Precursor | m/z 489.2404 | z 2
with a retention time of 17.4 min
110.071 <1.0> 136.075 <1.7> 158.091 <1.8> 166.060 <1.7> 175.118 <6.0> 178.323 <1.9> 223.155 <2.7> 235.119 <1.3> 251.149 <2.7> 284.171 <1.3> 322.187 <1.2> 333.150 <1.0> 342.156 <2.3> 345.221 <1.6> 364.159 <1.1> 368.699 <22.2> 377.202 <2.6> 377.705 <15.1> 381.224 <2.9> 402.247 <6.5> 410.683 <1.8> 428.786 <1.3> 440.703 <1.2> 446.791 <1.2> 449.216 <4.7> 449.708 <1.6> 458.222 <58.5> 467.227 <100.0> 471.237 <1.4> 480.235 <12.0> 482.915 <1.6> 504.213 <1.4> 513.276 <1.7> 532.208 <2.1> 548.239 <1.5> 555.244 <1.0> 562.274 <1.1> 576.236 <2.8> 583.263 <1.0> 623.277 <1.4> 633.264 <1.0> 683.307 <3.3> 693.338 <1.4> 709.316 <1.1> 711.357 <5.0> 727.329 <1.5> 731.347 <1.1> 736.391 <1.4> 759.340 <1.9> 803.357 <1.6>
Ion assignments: y1 +R (175.118), y3 +GI (345.221), y4 +G (402.247), y5 +E(al) (555.244), y7 +AT (727.329), b2 +IH (251.149), b3 +A (322.187), b5 +TE(al) (576.236), b6 +G (633.264), b8 +GI (803.357), y1-NH3 (158.091), y7-H2O (709.316), a2 (223.155), a5 (548.239), precursor-H2O(2+) (480.235), imm H (110.071)
Candidate peptides:
- IHATEGGIR and an aluminium ion in place of three protons (+23.958 Da), position not fixed by the fragments	favoured
Precursor neutral mass: 976.466 Da

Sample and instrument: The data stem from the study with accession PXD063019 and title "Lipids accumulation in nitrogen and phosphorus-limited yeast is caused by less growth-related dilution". The study covers Yarrowia lipolytica and Rhodotorula toruloides. Sample details: strain: IFO0880; material: cells; method: label-free data-dependent acquisition, Orbitrap Fusion Lumos. The proteins were cleaved with trypsin. The spectra were recorded with HCD fragmentation.